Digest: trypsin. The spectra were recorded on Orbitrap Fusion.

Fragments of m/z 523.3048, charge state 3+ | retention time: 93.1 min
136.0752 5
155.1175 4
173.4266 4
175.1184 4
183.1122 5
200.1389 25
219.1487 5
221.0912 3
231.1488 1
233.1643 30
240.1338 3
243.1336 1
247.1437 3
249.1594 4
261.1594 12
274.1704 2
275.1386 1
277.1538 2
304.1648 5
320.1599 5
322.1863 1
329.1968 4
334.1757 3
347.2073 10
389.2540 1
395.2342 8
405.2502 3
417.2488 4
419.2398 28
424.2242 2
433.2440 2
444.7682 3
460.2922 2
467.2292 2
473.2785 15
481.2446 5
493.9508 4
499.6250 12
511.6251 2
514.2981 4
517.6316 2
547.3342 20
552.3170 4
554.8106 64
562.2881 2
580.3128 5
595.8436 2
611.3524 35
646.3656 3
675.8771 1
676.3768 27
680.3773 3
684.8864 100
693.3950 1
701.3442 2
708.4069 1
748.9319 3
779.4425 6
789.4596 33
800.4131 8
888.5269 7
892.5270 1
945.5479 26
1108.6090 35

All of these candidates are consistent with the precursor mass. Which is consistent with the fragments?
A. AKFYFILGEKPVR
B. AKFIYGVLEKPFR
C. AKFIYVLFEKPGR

B, sequence AKFIYGVLEKPFR.

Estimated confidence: 99%
Ion assignments: 136.0752 -> Y immonium, 175.1184 -> y_1, 183.1122 -> b_2-NH3, 200.1389 -> b_2, 221.0912 -> int(YG), 233.1643 -> int(FI-CO), 243.1336 -> int(LE), 249.1594 -> int(IY-CO), 261.1594 -> int(FI), 274.1704 -> y_4++, 277.1538 -> int(IY), 320.1599 -> int(YGV), 322.1863 -> y_2, 329.1968 -> b_3-H2O, 334.1757 -> int(IYG), 347.2073 -> b_3, 389.2540 -> int(KFI), 395.2342 -> y_6++, 419.2398 -> y_3, 424.2242 -> int(FIY), 433.2440 -> int(IYGV), 444.7682 -> y_7++, 460.2922 -> b_4, 473.2785 -> y_8++, 481.2446 -> int(FIYG), 499.6250 -> y_12+++, 517.6316 -> parent-NH3+++, 547.3342 -> y_4, 552.3170 -> int(KFIY), 554.8106 -> y_9++, 611.3524 -> y_10++, 675.8771 -> y_11-H2O++, 676.3768 -> y_5, 680.3773 -> b_6, 684.8864 -> y_11++, 748.9319 -> y_12++, 779.4425 -> b_7, 789.4596 -> y_6, 888.5269 -> y_7, 892.5270 -> b_8, 945.5479 -> y_8, 1108.6090 -> y_9